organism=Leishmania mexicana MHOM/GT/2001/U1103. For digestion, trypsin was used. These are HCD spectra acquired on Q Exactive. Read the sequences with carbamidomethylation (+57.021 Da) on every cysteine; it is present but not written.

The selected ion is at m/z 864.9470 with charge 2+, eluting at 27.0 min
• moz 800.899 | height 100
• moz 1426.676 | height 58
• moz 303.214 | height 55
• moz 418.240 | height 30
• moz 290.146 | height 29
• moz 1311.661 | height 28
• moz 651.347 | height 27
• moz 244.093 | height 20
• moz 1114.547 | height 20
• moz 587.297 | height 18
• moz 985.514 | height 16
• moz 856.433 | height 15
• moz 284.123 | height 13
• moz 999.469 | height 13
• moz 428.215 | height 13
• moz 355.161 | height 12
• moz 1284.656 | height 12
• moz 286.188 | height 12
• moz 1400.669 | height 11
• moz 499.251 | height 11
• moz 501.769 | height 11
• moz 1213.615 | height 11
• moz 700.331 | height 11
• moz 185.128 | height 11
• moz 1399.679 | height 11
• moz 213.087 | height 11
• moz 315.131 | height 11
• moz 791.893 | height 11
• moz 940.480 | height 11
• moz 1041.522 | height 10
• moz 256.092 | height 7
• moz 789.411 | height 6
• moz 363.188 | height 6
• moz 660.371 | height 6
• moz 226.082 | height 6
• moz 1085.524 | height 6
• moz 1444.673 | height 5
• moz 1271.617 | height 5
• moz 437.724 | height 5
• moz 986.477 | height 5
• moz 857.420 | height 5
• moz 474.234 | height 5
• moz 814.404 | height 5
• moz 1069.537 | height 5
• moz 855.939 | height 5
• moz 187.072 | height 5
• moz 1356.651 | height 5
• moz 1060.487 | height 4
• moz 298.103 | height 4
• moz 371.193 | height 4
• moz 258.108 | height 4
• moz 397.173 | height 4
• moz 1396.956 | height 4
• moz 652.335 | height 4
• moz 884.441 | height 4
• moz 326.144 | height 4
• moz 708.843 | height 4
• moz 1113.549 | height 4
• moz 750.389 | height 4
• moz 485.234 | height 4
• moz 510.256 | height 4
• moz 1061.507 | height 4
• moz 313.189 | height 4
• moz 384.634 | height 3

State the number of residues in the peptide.
Residues: 15.

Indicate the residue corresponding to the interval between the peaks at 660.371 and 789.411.
The interval measures 129.040 and matches glutamate (E), residue mass 129.043.

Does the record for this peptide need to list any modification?
No modifications to list.

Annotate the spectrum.
b13 (1426.676), y2 (303.214), y3 (418.240), b12 (1311.661), y11++ (651.347), int(QD) (244.093), y9-NH3 (1114.547), y8-NH3 (985.514), prec-NH3++ (856.433), b4 (428.215), y11-NH3 (1284.656), y2-NH3 (286.188), b5 (499.251), y8++ (501.769), y10-NH3 (1213.615), y12-NH3++ (700.331), b2 (185.128), y12-NH3 (1399.679), int(QDA) (315.131), b14++ (791.893), b9 (940.480), y6 (789.411), y5 (660.371), b10 (1069.537), prec-H2O++ (855.939), int(DA) (187.072), y9-H2O (1113.549), b3 (313.189)

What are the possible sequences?
ALQDAVEGREIEDRK
Estimated probability: 99%

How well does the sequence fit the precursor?
Error -0.5 ppm vs. calculated m/z 864.9474.

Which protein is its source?
Paraflagellar rod component par4 (LMXM_05_0040, E9AKA8), residues 208 to 222.